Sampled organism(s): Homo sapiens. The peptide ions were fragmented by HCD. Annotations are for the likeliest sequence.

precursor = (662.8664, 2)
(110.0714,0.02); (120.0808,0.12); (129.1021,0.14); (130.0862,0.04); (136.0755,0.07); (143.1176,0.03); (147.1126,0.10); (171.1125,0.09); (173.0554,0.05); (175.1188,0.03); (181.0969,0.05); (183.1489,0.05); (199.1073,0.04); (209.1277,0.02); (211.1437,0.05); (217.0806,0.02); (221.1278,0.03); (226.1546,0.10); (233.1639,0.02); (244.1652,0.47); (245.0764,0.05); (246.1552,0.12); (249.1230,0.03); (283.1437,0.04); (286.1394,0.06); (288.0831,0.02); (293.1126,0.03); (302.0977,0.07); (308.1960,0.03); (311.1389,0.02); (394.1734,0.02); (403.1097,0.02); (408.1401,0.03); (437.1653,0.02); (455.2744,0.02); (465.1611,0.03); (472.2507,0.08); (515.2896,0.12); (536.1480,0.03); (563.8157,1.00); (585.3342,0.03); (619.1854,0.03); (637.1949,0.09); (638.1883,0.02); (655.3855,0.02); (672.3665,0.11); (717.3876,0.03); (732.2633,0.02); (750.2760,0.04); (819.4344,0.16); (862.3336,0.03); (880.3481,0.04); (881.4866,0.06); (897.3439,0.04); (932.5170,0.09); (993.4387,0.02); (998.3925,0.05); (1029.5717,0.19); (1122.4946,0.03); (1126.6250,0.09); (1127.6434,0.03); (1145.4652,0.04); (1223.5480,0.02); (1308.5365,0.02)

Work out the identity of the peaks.
y1 +R = 175.12, y2 +A = 246.16, y4 +PE = 472.25, y5 +L = 585.33, y6 +S = 672.37, y7 +F = 819.43, y8 +L = 932.52, y9 +P = 1029.57, y9²⁺ = 515.29, y10 +P = 1126.63, y10²⁺ = 563.82, b2 +PT = 199.11, b2-H2O = 181.10, a2 = 171.11, internal-PL-CO = 183.15, internal-PL = 211.14, internal-PPL = 308.20, imm. F = 120.08

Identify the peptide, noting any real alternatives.
1) PTPPLFSLPEAR (high, 99%)